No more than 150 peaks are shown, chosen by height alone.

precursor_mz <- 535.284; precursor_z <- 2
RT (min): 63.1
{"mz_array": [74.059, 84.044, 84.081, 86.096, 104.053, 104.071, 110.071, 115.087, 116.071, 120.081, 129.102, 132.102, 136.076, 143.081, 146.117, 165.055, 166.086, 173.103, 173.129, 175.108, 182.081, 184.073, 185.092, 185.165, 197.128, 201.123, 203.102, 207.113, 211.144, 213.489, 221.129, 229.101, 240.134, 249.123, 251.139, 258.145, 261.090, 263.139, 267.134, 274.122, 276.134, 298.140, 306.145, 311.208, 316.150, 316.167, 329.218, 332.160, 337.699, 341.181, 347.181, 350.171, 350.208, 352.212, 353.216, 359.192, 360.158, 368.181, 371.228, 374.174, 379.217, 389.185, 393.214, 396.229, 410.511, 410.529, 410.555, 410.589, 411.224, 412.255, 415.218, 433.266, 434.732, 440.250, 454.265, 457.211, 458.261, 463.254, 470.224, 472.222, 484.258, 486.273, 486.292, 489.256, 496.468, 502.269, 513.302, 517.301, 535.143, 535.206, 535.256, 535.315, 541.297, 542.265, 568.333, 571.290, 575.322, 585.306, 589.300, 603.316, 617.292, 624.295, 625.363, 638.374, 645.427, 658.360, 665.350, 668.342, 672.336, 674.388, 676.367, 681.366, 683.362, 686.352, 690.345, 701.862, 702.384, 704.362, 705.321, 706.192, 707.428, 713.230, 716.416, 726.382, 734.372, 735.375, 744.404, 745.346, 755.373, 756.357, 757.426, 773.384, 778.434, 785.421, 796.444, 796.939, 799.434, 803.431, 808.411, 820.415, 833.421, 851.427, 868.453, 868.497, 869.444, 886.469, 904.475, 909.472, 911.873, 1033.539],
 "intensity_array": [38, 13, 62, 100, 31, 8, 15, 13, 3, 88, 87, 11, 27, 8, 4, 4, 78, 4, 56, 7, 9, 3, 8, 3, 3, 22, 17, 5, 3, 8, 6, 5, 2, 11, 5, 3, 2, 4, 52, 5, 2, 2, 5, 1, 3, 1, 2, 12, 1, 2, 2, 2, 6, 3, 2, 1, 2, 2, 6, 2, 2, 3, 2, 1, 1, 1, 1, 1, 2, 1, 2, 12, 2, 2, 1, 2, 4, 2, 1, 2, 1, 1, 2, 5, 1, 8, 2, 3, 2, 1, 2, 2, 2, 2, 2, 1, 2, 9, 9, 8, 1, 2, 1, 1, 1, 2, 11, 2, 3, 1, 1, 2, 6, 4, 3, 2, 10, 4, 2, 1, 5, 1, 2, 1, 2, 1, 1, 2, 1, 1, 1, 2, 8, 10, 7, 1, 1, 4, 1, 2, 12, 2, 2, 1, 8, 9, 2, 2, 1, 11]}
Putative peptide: SIKEMLTTF
Est. probability: 99%
Modified residues: none | Calculated mass: 1068.5525 Da | Matched intensity: 58% | Cleavages seen: 7 of 8 | From protein: E3 ubiquitin-protein ligase UBR2 (UBR2, Q8IWV8) | Position in protein: 1300-1308 | Neutral mass: 1068.553 Da
Peak annotations: 86.10 immonium L/I | 120.08 immonium F | 166.09 y1 | 84.08 immonium K-NH3 | 173.13 a2 | 267.13 y2 | 74.06 immonium T | 104.05 immonium M | 201.12 b2 | 203.10 TT internal | 84.04 immonium E-H2O | 249.12 y2-H2O | 702.38 b6 | 785.42 b7-H2O | 886.47 b8-H2O | 589.30 b5 | 869.44 y7 | 502.27 IKEM internal | 185.09 TT-H2O internal | 175.11 TT-CO internal | 371.23 IKE internal | 803.43 b7 | 458.26 b4 | 258.15 KE internal | 389.19 KEM internal | 240.13 KE-H2O internal | 368.18 y3 | 440.25 b4-H2O | 353.22 IKE-H2O internal | 851.43 y7-H2O | 374.17 EML internal | 329.22 b3 | 393.21 b7-H2O(2+) | 261.09 EM internal | 904.48 b8 | 350.17 y3-H2O | 463.25 y4-H2O | 674.39 a6 | 571.29 b5-H2O | 311.21 b3-H2O

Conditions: The study covers Homo sapiens and Human immunodeficiency virus 1. Experimental condition: strain: CD4.221-C*12:02; material: B lymphoblastoid cells; treatment: HIV-1 NL4-3 PolV472A infection; genotype: virus Pol V472A mutant; time: 3 days post infection; extract: HLA class I peptides (W6/32 immunoprecipitation); fraction: even fraction pool. Sample preparation did not include digestion with a protease. Measured on Q Exactive HF.